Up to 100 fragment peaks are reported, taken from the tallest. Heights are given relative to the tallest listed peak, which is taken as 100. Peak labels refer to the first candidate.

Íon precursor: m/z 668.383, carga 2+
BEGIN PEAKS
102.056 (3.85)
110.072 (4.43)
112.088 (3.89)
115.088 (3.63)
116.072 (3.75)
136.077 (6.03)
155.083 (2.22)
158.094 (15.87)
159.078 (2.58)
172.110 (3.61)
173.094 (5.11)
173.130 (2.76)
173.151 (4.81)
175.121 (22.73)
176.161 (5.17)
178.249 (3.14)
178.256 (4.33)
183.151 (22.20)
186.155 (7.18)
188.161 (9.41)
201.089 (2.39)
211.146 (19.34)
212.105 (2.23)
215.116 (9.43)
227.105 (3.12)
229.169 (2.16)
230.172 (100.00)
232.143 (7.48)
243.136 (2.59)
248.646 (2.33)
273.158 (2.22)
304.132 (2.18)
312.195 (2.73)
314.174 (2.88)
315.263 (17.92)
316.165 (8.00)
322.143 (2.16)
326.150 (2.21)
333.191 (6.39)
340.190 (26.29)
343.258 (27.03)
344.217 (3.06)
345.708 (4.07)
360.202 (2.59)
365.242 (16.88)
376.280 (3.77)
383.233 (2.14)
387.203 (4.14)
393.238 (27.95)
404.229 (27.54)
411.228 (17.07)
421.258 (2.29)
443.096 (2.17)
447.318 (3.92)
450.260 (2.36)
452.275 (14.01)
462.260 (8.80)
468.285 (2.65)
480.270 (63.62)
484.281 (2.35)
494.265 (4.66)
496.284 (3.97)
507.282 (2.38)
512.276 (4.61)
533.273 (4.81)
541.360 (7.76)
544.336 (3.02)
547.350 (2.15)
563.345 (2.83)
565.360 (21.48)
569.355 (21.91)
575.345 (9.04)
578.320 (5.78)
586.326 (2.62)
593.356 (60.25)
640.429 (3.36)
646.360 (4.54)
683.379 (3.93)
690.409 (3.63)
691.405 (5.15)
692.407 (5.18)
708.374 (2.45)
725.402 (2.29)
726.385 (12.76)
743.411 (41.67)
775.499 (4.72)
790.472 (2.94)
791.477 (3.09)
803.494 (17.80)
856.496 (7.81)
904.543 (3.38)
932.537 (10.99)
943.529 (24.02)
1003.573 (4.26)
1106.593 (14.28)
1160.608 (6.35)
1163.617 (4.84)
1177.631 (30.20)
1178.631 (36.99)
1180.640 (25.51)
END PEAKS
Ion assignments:
mz,ion
175.12,y1 +R
232.14,y2 +G
333.19,y3 +T
404.23,y4 +A
533.27,y5 +E
646.36,y6 +L
743.41,y7 +P
856.50,y8 +I
943.53,y9 +S
393.24,b1 +[TMT6plex]-Y
480.27,b2 +S
593.36,b3 +I
690.41,b4 +P
803.49,b5 +L
932.54,b6 +E
1003.57,b7 +A
158.09,y1-17
215.12,y2-17
316.17,y3-17
387.20,y4-17
725.40,y7-18
726.39,y7-17
462.26,b2-18
575.35,b3-18
365.24,a1
452.28,a2
565.36,a3
775.50,a5
904.54,a6
155.08,int. AT-18
159.08,int. TG
173.09,int. AT
183.15,int. IP-28
201.09,int. EA
211.15,int. IP
243.14,int. LE
314.17,int. LEA
340.19,int. PLE
411.23,int. PLEA
512.28,int. PLEAT
102.06,imm(E)
112.09,imm(R-17)
136.08,imm(Y)
230.17,intact tag
Interpretation: [TMT6plex]-YSIPLEATGR (confident, 99%)
PTMs: a TMT 6/10/11-plex tag on the N-terminus | Molecular formula: C57[13C]4H99N14[15N]O18 | Calculated mass: 1334.7397 Da | Intensity explained: 66% | Bonds covered: 9 of 9 | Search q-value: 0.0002 | Species: Desulfitobacterium hafniense | Residues whose order the peaks leave open: none

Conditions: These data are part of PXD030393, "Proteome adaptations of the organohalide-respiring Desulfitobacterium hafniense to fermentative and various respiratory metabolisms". In terms of species, the sample is from Desulfitobacterium hafniense DCB-2. Conditions of this sample: strain: DCB-2; material: cells; extract: OFF-Gel peptide fraction; fraction: 07. For digestion, trypsin was used. MS/MS on Orbitrap Fusion Lumos, fragmentation by HCD.